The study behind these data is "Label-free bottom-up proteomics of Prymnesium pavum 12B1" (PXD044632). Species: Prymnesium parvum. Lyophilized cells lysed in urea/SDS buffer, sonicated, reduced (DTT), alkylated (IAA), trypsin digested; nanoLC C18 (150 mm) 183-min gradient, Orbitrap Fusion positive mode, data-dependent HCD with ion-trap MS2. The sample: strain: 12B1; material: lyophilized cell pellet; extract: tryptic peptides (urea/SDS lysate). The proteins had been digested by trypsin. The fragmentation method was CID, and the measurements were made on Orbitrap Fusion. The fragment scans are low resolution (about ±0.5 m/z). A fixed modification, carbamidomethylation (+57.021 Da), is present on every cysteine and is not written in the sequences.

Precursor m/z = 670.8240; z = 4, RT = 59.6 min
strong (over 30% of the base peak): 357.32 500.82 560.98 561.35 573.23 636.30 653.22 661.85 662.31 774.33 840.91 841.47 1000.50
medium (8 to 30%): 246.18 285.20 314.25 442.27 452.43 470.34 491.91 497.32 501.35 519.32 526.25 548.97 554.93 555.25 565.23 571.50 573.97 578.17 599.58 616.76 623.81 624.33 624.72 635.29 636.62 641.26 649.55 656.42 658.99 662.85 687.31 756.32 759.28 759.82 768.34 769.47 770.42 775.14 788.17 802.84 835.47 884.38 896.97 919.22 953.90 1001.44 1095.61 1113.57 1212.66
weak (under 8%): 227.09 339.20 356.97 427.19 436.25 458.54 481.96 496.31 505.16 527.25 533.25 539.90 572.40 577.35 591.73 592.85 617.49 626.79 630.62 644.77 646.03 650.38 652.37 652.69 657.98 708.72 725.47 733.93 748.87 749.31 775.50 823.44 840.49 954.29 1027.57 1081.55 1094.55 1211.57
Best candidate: FHSFPASPEPSYSTPGRPPPANPSR
ID confidence: very high
Modifications: none; Theoretical neutral mass: 2679.2830 Da; Precursor error: -6.0 ppm; Matched intensity: 41%; Source protein: Magnesium transporter (AB1Y20_021554, A0AB34JMI6); Residues: 471-495; Organism: Prymnesium parvum; Observed mass: 2679.267 Da; Stretches of unproven order: F1-H2, S3-F4, P5-A6, P10-S11, Y12-S13, P15-G16, P20-R25
Ion assignments: 285.20 = b_2, 436.25 = b_8++, 496.31 = y_9++, 500.82 = b_9++, 519.32 = b_4, 526.25 = y_5-H2O, 560.98 = y_16+++, 573.23 = y_11++, 592.85 = b_11++, 623.81 = y_12++, 636.62 = y_18+++, 641.26 = y_6, 687.31 = b_6, 748.87 = y_14++, 756.32 = b_7-H2O, 768.34 = b_14++, 774.33 = b_7, 775.14 = b_7 iso1, 835.47 = y_8, 840.91 = y_16++, 953.90 = y_18++, 1000.50 = b_9, 1001.44 = b_9 iso1, 1081.55 = y_21++, 1095.61 = b_21-H2O++